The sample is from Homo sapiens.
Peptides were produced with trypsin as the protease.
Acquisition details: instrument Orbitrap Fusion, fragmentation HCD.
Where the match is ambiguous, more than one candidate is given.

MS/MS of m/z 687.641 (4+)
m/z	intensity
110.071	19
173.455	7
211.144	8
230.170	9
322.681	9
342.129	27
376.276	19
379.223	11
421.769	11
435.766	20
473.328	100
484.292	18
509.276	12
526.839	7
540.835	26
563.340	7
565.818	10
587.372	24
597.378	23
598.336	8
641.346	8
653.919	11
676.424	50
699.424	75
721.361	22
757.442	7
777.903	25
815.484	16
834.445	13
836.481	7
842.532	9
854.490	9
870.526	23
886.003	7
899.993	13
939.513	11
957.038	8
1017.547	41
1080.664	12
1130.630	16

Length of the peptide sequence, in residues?
Its length is 19 residues.

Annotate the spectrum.
376.276,y1 +K(+229.16)
473.328,y2 +P
699.424,y4 +PE
836.481,y5 +H
641.346,y9 2+
721.361,y10 2+ +C(+57.02)
777.903,y11 2+ +L
834.445,y12 2+ +I
939.513,y14 2+ +PL
322.681,b3 2+ +(+229.16)-REE
757.442,b4 +L
379.223,b4 2+
870.526,b5 +I
435.766,b5 2+
484.292,b6 2+ +P
1080.664,b7 +L
540.835,b7 2+
597.378,b8 2+ +I
653.919,b9 2+ +L
899.993,b13 2+
842.532,a5
211.144,int. IP
110.071,H immonium
230.170,tag ion

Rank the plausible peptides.
(+229.16)-REELIPLILC(+57.02)TAC(+57.02)LHPEPK(+229.16)
Confidence: secure, 99%

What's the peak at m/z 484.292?
m/z 484.292 is assigned as b6 2+, that is, the first 6 residues (REELIP), charge 2+.

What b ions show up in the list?
b3, b4, b5, b6, b7, b8, b9 and b13.